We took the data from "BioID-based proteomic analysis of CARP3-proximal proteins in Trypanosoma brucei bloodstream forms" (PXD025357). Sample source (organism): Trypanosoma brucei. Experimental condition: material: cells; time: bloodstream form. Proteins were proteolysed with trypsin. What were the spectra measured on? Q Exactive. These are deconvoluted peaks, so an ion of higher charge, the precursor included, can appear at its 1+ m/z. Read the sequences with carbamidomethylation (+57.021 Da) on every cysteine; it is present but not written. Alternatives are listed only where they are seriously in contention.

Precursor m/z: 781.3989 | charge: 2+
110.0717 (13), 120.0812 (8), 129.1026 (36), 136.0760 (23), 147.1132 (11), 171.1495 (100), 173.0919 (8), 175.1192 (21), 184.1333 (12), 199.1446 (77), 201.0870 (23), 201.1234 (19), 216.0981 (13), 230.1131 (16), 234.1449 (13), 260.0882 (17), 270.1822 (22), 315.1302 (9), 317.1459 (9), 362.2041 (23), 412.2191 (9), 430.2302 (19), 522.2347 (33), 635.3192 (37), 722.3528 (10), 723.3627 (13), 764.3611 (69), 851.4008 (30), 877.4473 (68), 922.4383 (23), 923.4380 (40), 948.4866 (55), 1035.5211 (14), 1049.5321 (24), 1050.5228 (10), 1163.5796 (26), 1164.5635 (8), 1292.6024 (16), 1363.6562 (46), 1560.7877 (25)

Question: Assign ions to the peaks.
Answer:
147.11: y1
234.14: y2
362.20: y4
522.23: y5
635.32: y6
764.36: y7
877.45: y8
948.49: y9
1049.53: y10
1163.58: y11
1363.66: y13
199.14: b2
270.18: b3
129.10: y1-H2O
171.15: a2
173.09: internal TA
201.09: internal AE
216.10: internal NT
315.13: internal AEN

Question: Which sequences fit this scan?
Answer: VVAENTAIELCGASK (prob. 0.99)

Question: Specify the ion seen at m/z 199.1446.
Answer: That's b2 at m/z 199.1446, in other words the first 2 residues (VV), charge 1+.

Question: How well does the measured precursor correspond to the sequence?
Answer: Calculated m/z: 781.3982; error: +1.0 ppm.

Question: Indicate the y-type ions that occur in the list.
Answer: y1, y2, y4, y5, y6, y7, y8, y9, y10, y11 and y13.